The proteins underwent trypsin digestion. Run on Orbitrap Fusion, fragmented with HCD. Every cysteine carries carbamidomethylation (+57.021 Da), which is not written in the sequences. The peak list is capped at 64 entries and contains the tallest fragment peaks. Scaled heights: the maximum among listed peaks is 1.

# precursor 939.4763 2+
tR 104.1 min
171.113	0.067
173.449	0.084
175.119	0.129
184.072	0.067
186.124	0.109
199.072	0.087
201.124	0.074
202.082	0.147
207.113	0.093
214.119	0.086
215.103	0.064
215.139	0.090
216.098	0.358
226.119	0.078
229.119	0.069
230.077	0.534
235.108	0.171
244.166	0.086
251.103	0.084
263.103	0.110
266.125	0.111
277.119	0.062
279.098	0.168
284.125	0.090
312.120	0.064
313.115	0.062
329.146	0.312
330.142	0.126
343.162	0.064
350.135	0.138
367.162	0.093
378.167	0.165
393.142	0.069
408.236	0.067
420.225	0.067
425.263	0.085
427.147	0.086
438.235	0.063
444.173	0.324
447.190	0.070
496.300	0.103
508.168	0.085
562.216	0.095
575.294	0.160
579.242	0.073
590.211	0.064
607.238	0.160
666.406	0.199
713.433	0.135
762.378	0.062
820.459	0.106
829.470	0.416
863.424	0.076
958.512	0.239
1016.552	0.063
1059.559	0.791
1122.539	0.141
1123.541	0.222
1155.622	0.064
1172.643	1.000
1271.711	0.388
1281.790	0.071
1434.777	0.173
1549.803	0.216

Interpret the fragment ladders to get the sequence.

For precursor m/z 939.4763 and charge 2+: neutral mass 1876.938 Da.

Reading the y ions from the C-terminus, with water plus a proton (19.018) as the start:
y1 175.119: +156.101 = R
y3 425.263: +250.144 = perhaps H + L/I (order unknown)
y4 496.300: +71.037 = A
y6 666.406: +170.106 = perhaps A + V, or G + L/I (order unknown)
y7 829.470: +163.064 = Y
y8 958.512: +129.042 = E
y9 1059.559: +101.047 = T
y10 1172.643: +113.084 = L/I
y11 1271.711: +99.068 = V
y12 1434.777: +163.066 = Y
y13 1549.803: +115.026 = D
From: last y ion; to: whole peptide (MH+); difference: 328.14 = a gap (residues unknown)

b ladder as read from the N-terminus, with a proton (1.007) as the base:
b2 230.077: +229.070 = perhaps D + N (order unknown)
b3 329.146: +99.069 = V
b4 444.173: +115.027 = D
b5 607.238: +163.065 = Y

Combined: {229.070}VDYVLTEY{170.106}A{250.144}R. These steps give only the mass of each gap. Any L could be I.

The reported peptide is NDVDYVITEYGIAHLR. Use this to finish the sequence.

ND accounts for the 229.070 gap (calc. 229.070).
GI accounts for the 170.106 gap (calc. 170.106).
HL accounts for the 250.144 gap (calc. 250.143).
The peptide's calculated mass is 1876.932 Da.

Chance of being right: 99%
What each peak is: int GI at 171.11 | y1 at 175.12 | a2 at 202.08 | int DV at 215.10 | int IT at 215.14 | b2 at 230.08 | int DY-CO at 251.10 | int DY at 279.10 | b3-NH3 at 312.12 | b3 at 329.15 | int EYG at 350.14 | int VDY at 378.17 | y3-NH3 at 408.24 | y3 at 425.26 | b4-NH3 at 427.15 | b4 at 444.17 | y4 at 496.30 | a5 at 579.24 | b5-NH3 at 590.21 | b5 at 607.24 | y6 at 666.41 | y7 at 829.47 | y8 at 958.51 | y9 at 1059.56 | y10-NH3 at 1155.62 | y10 at 1172.64 | y11 at 1271.71 | y12 at 1434.78 | y13 at 1549.80